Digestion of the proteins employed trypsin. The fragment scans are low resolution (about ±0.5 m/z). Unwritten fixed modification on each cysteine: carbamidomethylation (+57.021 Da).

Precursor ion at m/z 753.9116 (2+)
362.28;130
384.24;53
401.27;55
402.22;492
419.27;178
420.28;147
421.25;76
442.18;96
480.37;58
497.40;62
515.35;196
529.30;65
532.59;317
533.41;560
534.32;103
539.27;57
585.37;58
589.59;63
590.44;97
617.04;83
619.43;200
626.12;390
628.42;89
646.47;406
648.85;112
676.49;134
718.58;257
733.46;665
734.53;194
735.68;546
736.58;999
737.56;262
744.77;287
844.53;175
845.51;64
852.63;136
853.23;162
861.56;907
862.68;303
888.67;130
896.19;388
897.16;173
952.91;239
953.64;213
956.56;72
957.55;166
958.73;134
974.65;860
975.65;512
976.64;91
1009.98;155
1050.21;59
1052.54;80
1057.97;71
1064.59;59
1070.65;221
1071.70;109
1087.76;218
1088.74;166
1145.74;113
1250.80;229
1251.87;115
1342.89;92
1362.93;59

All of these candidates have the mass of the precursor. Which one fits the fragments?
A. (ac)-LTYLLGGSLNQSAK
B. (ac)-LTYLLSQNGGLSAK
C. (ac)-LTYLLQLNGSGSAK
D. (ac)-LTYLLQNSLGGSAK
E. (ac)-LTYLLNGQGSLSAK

D = (ac)-LTYLLQNSLGGSAK. Matched b and y ions per candidate: 10 for A, 12 for B, 12 for C, 16 for D and 9 for E.

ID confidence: good, 85%
Assignments: 861.56 -> y9, 974.65 -> y10, 733.46 -> y8, 533.41 -> b4, 646.47 -> b5, 626.12 -> y12++, 532.59 -> y6, 862.68 -> y9 isotope, 1250.80 -> y12, 1070.65 -> b9-H2O or y11-NH3, 1087.76 -> y11, 619.43 -> y7, 515.35 -> b4-H2O or y6-NH3, 734.53 -> y8 isotope, 419.27 -> y5, 844.53 -> y9-NH3, 957.55 -> b8-H2O or y10-NH3, 1088.74 -> b9, 420.28 -> b3, 676.49 -> y13++, 362.28 -> y4, 888.67 -> b7, 1251.87 -> y12 isotope, 1145.74 -> b10, 534.32 -> b4 isotope, 1342.89 -> b13-H2O, 628.42 -> b5-H2O, 956.56 -> y10-H2O, 845.51 -> y9-NH3 isotope, 401.27 -> y5-H2O